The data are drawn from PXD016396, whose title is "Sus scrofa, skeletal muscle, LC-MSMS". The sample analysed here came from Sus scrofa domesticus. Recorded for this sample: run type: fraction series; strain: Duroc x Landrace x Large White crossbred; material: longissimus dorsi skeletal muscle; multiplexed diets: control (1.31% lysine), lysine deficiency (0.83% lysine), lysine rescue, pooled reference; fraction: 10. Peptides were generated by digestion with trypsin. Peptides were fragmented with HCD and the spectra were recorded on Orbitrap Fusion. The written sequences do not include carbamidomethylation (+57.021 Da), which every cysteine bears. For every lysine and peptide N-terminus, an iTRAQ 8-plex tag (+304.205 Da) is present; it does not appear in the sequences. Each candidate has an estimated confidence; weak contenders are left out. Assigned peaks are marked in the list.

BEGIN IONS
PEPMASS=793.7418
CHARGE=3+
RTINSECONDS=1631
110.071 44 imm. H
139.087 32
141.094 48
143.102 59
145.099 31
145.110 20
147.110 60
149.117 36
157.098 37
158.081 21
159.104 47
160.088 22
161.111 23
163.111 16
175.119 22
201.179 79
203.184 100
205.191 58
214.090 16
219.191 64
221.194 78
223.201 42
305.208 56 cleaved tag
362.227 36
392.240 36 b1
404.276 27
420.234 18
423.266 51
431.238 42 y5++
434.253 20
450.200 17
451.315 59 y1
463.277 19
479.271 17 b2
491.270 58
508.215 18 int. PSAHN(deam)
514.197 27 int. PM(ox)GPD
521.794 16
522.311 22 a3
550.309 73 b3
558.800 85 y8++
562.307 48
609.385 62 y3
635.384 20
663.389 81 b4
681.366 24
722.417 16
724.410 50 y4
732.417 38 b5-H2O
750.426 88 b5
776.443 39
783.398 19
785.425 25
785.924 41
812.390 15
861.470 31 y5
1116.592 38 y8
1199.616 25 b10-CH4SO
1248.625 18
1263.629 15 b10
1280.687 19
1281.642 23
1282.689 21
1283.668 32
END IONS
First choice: SSAISPM(ox)GPDPSAHN(deam)GTK, 0.65; SSAISP(ox)MGPDPSAHN(deam)GTK, 0.20; SSAISPMGP(ox)DPSAHN(deam)GTK, 0.15
The doubt is over which residue is modified.
Measured neutral mass: 2378.204 Da